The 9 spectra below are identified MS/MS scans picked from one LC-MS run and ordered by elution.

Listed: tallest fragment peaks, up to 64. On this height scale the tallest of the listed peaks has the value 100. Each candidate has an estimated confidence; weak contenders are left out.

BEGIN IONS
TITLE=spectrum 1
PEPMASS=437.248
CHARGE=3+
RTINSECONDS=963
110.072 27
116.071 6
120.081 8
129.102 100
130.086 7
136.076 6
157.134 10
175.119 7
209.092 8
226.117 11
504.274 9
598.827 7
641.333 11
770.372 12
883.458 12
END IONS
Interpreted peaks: immonium H (110.07), a2+ (157.13), y1+ (175.12), y4+ (504.27), y10++ (598.83), y5+ (641.33), y6+ (770.37), y7+ (883.46)
Best candidate: LANKIEHELSR
Estimated confidence: almost certain, 99%
Mods: none
Calculated monoisotopic mass: 1308.7150 Da
Protein's organism: Homo sapiens

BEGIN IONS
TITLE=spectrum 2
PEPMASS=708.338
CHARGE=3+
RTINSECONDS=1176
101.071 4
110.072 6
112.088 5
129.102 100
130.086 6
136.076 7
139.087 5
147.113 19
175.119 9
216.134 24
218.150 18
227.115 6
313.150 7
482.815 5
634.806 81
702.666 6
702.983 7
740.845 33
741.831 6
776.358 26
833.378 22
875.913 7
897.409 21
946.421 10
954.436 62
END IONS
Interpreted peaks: immonium Q (101.07), immonium R-NH3 (112.09), y1+ (175.12), b2+ (216.13), b3-NH3+ (313.15), y10++ (634.81), parent-NH3+++ (702.67), y12++ (740.85), y13++ (776.36), y14++ (833.38), y15++ (897.41), y16++ (954.44)
Best candidate: SKNQNAPDSRPEENFFSR
Estimated confidence: highly likely, 90%
Mods: none
Calculated monoisotopic mass: 2121.9828 Da
Protein's organism: Homo sapiens

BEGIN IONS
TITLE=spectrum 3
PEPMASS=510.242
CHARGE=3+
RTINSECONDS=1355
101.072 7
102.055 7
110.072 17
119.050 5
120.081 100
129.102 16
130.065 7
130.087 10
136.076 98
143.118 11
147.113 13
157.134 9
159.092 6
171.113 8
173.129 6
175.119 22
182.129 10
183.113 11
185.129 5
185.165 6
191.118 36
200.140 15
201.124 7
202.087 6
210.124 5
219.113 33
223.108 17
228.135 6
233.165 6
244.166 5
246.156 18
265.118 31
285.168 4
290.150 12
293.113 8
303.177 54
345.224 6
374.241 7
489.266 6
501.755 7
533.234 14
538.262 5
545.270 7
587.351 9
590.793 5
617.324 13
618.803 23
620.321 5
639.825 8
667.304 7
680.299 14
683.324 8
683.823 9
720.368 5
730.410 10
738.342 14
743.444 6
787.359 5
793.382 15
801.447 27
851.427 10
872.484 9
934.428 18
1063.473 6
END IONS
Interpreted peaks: immonium Q (101.07), immonium E (102.06), immonium F (120.08), immonium Y (136.08), y1+ (175.12), a2+ (265.12), y2-H2O+ (285.17), b2+ (293.11), y2+ (303.18), y9++ (545.27), y10++ (618.80), y11++ (683.32), y11++ iso1 (683.82)
Best candidate: YEFGSLREEDQR
Estimated confidence: highly likely, 90%
Mods: none
Calculated monoisotopic mass: 1527.6954 Da
Protein's organism: Homo sapiens

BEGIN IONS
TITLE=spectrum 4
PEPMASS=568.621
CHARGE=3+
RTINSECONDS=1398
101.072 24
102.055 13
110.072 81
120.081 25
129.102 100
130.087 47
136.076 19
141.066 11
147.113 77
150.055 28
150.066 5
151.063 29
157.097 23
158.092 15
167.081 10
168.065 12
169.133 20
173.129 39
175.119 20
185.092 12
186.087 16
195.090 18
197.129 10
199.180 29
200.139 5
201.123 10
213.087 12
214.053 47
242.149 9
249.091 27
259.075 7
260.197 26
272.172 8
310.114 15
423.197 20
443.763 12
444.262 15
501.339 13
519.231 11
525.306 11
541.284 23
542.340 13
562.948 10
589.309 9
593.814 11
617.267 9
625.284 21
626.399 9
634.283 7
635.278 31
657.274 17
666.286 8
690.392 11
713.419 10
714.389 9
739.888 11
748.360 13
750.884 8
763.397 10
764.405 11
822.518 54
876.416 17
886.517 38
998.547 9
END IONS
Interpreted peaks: immonium Q (101.07), a1+ (102.06), immonium H (110.07), immonium F (120.08), y1-H2O+ (129.10), y1-NH3+ (130.09), y1+ (147.11), b2-CH4SO+ (213.09), a2+ (249.09), b2-H2O+ (259.08), y2+ (260.20), b8-H2O++ (519.23), parent-NH3+++ (562.95), y9++ (593.81), b10-H2O++ (657.27), b10++ (666.29), y11++ (714.39)
Best candidate: EM(+15.99)QLHREDFEIIK
Estimated confidence: almost certain, 99%
Mods: oxidation on M2
Calculated monoisotopic mass: 1702.8349 Da
Protein's organism: Homo sapiens

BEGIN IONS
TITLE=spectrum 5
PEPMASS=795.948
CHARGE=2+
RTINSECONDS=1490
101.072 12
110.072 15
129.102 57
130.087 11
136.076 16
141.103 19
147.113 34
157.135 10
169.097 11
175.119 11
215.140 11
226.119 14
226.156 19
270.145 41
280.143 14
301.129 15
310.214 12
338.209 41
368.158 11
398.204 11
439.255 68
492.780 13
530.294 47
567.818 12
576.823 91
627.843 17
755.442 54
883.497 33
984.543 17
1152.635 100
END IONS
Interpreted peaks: immonium Q (101.07), y1-H2O+ (129.10), y1-NH3+ (130.09), internal-PA-CO (141.10), y1+ (147.11), internal-PA (169.10), internal-LT (215.14), internal-PQ (226.12), internal-PK (226.16), internal-TPA (270.15), a3+ (310.21), b3+ (338.21), internal-PATGA (398.20), b4+ (439.26), y10++ (492.78), y5+ (530.29), y12-H2O++ (567.82), y12++ (576.82), y7+ (755.44), y9+ (883.50), y10+ (984.54), y12+ (1152.64)
Best candidate: (-17.03)-QLLTPATGAPKPQGTK
Estimated confidence: highly likely, 90%
Mods: cyclisation to pyroglutamate on the N-terminus
Calculated monoisotopic mass: 1589.8777 Da
Protein's organism: Homo sapiens

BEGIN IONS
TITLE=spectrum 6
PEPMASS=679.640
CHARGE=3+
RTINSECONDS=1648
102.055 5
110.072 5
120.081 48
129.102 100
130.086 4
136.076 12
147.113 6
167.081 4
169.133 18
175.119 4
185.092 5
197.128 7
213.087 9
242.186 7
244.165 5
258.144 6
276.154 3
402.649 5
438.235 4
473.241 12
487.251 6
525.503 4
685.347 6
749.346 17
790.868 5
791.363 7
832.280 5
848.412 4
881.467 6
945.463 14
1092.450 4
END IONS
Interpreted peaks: immonium E (102.06), immonium H (110.07), immonium F (120.08), y1-H2O+ (129.10), y1-NH3+ (130.09), immonium Y (136.08), y1+ (147.11), y2+ (244.17), y9++ (473.24), y7-CH4SO+ (685.35), y7+ (749.35), b6+ (832.28), y8+ (848.41), y9-CH4SO+ (881.47), y9+ (945.46), b8+ (1092.45)
Best candidate: C(+57.02)C(+57.02)NHPYLFPVAAM(+15.99)ESPK
Estimated confidence: highly likely, 90%
Mods: carbamidomethylation on C1, carbamidomethylation on C2 and oxidation on M13
Calculated monoisotopic mass: 2035.8954 Da
Protein's organism: Homo sapiens

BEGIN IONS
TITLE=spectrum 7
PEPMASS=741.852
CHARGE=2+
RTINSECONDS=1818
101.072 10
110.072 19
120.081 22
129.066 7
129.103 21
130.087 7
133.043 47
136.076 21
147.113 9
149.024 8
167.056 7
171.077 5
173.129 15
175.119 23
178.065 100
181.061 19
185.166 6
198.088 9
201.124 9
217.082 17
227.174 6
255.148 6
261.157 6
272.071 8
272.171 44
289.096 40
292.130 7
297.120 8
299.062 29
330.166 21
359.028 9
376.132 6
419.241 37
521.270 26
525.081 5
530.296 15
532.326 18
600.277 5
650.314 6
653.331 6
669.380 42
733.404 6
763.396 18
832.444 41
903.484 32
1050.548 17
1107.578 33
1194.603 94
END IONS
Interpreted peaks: immonium Q (101.07), immonium H (110.07), immonium F (120.08), a1+ (133.04), immonium Y (136.08), y1+ (175.12), y2-NH3+ (255.15), b2-NH3+ (272.07), y2+ (272.17), b2+ (289.10), internal-SGF (292.13), b3+ (376.13), y3+ (419.24), y4+ (532.33), y11-NH3++ (653.33), y5+ (669.38), y6+ (832.44), y7+ (903.48), y8+ (1050.55), y9+ (1107.58), y10+ (1194.60)
Best candidate: C(+57.02)QSGFAYHLFPR
Estimated confidence: almost certain, 99%
Mods: carbamidomethylation on C1
Calculated monoisotopic mass: 1481.6874 Da
Protein's organism: Homo sapiens

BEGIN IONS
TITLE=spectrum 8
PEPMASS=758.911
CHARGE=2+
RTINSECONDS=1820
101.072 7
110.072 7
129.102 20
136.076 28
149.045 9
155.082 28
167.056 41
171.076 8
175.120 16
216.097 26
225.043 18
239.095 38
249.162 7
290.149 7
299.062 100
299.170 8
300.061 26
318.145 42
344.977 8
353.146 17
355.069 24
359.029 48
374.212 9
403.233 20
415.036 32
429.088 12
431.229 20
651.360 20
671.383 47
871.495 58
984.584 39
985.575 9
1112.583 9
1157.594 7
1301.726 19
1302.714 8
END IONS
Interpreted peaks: immonium Q (101.07), immonium Y (136.08), y1+ (175.12), b2+ (216.10), internal-PGY (318.15), b4-NH3+ (353.15), y3+ (374.21), internal-PGYL (431.23), y12++ (651.36), y6+ (671.38), y8+ (871.50), y9+ (984.58), y12+ (1301.73)
Best candidate: TNPGYLLSPVTAQR
Estimated confidence: highly likely, 90%
Mods: none
Calculated monoisotopic mass: 1515.8045 Da
Protein's organism: Homo sapiens

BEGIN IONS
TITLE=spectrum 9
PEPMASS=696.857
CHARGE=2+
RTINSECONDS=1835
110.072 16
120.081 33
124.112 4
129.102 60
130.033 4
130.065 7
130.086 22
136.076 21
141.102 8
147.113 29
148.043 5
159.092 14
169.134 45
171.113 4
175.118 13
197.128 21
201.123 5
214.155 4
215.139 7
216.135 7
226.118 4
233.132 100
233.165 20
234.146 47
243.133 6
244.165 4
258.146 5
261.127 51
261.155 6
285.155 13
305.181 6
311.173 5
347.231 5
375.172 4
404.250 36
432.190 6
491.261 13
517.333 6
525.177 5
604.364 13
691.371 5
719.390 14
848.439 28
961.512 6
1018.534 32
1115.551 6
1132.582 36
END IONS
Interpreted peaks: y1-H2O+ (129.10), y1-NH3+ (130.09), y1+ (147.11), internal-GL (171.11), b2-CH4SO+ (197.13), internal-SI (201.12), internal-LE-CO (215.14), y2-H2O+ (216.14), a2+ (233.13), y2+ (234.15), internal-LE (243.13), internal-SIG (258.15), b2+ (261.13), internal-LNG (285.16), b3-CH4SO+ (311.17), y3+ (347.23), b3+ (375.17), y4+ (404.25), b4+ (432.19), y5+ (517.33), y6+ (604.36), y7+ (719.39), y8+ (848.44), y9+ (961.51), y10+ (1018.53), y11-NH3+ (1115.55), y11+ (1132.58)
Best candidate: M(+15.99)LNGLEDSIGLSK
Estimated confidence: almost certain, 99%
Mods: oxidation on M1
Calculated monoisotopic mass: 1391.6966 Da
Protein's organism: Homo sapiens

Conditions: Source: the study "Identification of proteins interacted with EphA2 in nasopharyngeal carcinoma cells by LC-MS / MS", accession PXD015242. Sample: Homo sapiens. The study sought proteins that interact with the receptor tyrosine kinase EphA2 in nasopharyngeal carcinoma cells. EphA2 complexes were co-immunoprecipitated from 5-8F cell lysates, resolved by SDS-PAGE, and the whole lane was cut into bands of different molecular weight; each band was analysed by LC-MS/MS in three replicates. The sample: strain: 5-8F nasopharyngeal carcinoma cell line; material: cell lysate; health: nasopharyngeal carcinoma; extract: anti-EphA2 co-immunoprecipitate, SDS-PAGE in-gel tryptic digest. Cleavage enzyme: trypsin. Data were collected with HCD fragmentation on Q Exactive.